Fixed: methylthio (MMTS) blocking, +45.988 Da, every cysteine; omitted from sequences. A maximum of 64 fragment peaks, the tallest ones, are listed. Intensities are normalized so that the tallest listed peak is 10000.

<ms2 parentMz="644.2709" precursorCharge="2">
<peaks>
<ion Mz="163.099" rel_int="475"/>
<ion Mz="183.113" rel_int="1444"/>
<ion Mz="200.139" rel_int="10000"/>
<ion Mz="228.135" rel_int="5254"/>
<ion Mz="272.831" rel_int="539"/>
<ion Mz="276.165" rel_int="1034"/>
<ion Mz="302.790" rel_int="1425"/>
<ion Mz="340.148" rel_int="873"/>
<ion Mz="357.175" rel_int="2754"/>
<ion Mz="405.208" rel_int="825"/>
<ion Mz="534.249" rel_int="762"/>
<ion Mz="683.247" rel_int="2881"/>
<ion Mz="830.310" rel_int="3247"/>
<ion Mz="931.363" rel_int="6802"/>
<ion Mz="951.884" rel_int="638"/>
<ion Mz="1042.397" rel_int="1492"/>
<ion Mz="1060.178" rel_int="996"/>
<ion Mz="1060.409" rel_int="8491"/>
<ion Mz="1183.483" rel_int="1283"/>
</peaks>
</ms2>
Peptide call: NLETFCEETR
Estimated confidence: almost certain, 99%
Chemical formula: C52H82N14O20S2 | Error: +0.1 ppm | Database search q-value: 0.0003 | Protein match: Leucine--tRNA ligase, cytoplasmic (LARS1, Q9P2J5) | Protein positions: 549-558 | Taxon: Homo sapiens | Stretches of unproven order: N1-L2, T9-R10
Identified fragments:
276.165 → y2+ +TR
405.208 → y3+ +E
534.249 → y4+ +E
683.247 → y5+ +C
830.310 → y6+ +F
931.363 → y7+ +T
1060.409 → y8+ +E
228.135 → b2+ +NL
357.175 → b3+ +E
1042.397 → y8-H2O+
340.148 → b3-NH3+
200.139 → a2+

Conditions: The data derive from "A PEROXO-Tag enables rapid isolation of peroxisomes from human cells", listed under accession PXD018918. Organism: Homo sapiens. The study introduces a peroxisome-targeted 3XHA epitope tag (PEROXO-Tag) and an anti-HA immunoprecipitation workflow for rapid isolation of peroxisomes from HEK293T cells, characterised by proteomics. The sample: strain: HEK293T; material: whole-cell lysate; extract: none (whole-cell digest); pool: Control-PEROXO and HA-PEROXO cells combined, high pH fractionated. For digestion, trypsin was used. The spectra were recorded on Q Exactive HF-X.